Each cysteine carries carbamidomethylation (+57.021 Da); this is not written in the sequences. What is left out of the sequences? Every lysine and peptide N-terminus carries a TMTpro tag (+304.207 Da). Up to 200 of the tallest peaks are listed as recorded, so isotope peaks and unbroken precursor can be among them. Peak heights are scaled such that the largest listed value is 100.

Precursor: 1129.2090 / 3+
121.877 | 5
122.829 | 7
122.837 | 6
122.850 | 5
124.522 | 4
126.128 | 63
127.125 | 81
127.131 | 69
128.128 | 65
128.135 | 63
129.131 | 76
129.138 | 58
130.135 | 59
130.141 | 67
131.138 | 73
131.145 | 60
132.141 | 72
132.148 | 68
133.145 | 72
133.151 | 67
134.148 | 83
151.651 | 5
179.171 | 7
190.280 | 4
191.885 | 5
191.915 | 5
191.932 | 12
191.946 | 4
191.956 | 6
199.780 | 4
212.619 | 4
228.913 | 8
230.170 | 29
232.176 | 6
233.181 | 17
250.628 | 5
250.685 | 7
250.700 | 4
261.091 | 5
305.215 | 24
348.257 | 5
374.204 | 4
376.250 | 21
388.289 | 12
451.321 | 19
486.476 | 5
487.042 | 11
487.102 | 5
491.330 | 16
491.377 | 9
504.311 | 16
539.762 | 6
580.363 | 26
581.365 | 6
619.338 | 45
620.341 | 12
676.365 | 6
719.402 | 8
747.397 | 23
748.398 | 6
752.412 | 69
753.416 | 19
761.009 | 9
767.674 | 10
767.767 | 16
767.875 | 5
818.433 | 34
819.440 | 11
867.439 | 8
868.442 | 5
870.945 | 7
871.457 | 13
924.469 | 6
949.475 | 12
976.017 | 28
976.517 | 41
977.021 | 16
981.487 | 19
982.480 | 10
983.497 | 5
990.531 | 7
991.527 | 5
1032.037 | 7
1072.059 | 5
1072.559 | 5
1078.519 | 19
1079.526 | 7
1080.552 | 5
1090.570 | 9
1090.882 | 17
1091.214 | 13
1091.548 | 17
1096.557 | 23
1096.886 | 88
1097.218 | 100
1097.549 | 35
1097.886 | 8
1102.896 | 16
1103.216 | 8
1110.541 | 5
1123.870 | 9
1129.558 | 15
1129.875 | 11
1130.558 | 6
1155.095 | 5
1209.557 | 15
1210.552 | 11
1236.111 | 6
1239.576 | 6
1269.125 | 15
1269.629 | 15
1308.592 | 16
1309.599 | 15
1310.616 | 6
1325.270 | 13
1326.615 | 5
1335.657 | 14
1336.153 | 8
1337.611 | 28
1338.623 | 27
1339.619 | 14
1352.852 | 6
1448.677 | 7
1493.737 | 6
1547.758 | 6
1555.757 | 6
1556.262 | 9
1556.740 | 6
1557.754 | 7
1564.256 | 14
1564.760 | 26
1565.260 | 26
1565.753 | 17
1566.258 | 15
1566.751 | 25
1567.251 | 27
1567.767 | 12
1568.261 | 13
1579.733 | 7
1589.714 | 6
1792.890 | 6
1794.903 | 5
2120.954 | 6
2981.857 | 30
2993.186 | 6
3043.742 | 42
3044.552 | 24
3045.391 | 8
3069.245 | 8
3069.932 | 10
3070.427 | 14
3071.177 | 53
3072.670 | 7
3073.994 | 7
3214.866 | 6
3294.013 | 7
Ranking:
#1 AQDGAAMEMQPLKS[+79.9663]EEGGDGDEK: 99%
Monoisotopic mass: 3384.6036 Da
Precursor error: +0.5 ppm
Explained intensity: 59%
Backbone bonds with an ion: 19 of 22
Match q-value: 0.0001
Organism: Mus musculus
Neutral mass: 3384.605 Da
Order taken from the database: P11-L12, G20-D21
Ions assigned:
reporter ion	126.128
reporter ion	127.125
reporter ion	127.131
reporter ion	128.128
reporter ion	128.135
reporter ion	129.131
reporter ion	129.138
reporter ion	130.135
reporter ion	130.141
reporter ion	131.138
reporter ion	131.145
reporter ion	132.141
reporter ion	132.148
reporter ion	133.145
reporter ion	133.151
reporter ion	134.148
cleaved tag	305.215
a1	348.257
b1	376.250
y1	451.321
b2	504.311
y2	580.363
y2 isotope	581.365
b3	619.338
b3 isotope	620.341
b4	676.365
a5	719.402
b5	747.397
b5 isotope	748.398
y4	752.412
y4 isotope	753.416
b6	818.433
b6 isotope	819.440
y5	867.439
y5 isotope	868.442
y11-H3PO4^2+	870.945
y6	924.469
b7	949.475
y13-H3PO4^2+	976.017
y13-H3PO4^2+ isotope	976.517
y13-H3PO4^2+ 2nd isotope	977.021
y7	981.487
b13^2+	990.531
b8	1078.519
b8 isotope	1079.526
p-H3PO4^3+	1096.557
b9	1209.557
b9 isotope	1210.552
y9	1239.576
y10-H3PO4	1308.592
y10-H3PO4 isotope	1309.599
b10	1337.611
b10 isotope	1338.623
b10 2nd isotope	1339.619
b12	1547.758

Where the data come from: This sample is of Mus musculus origin. Conditions of this sample: material: whole brain; time: postnatal day 21; extract: phosphopeptide immunoaffinity enrichment. Digested with trypsin. The instrument was Orbitrap Fusion, and the fragmentation method was HCD.